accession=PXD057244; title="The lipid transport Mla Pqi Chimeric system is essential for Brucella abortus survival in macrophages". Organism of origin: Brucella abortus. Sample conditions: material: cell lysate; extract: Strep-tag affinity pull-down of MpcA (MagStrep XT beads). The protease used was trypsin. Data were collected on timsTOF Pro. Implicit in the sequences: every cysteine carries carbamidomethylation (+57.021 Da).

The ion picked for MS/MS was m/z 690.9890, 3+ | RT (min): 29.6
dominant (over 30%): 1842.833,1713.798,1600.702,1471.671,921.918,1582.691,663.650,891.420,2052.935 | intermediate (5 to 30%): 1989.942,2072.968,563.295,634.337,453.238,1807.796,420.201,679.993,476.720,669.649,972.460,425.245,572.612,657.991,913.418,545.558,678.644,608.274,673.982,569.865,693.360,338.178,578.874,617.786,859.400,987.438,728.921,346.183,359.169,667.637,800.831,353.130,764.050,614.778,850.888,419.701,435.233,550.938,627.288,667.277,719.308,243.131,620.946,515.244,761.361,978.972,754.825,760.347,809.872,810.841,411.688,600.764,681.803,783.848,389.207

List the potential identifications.
EVELEDKFENM[Oxidation]GAQM[Oxidation]LR
Probability: 99%

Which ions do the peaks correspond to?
[(435.233, "y3"), (563.295, "y4"), (634.337, "y5"), (346.183, "y6^2"), (419.701, "y7^2"), (476.720, "y8^2"), (614.778, "y10^2"), (1471.671, "y12"), (1600.702, "y13"), (1713.798, "y14"), (1842.833, "y15"), (921.918, "y15^2"), (719.308, "b12^2"), (754.825, "b13^2"), (1582.691, "y13-18"), (913.418, "y15-17^2"), (453.238, "b4-18"), (972.460, "b8-18"), (608.274, "b10-18^2"), (681.803, "b11-18^2"), (809.872, "b14-18^2"), (243.131, "EL internal")]

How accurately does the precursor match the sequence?
The computed m/z is 690.9872; the error is therefore +2.6 ppm.

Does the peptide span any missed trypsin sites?
No cut occurred after K7, so the count is 1.

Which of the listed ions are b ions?
b12 and b13.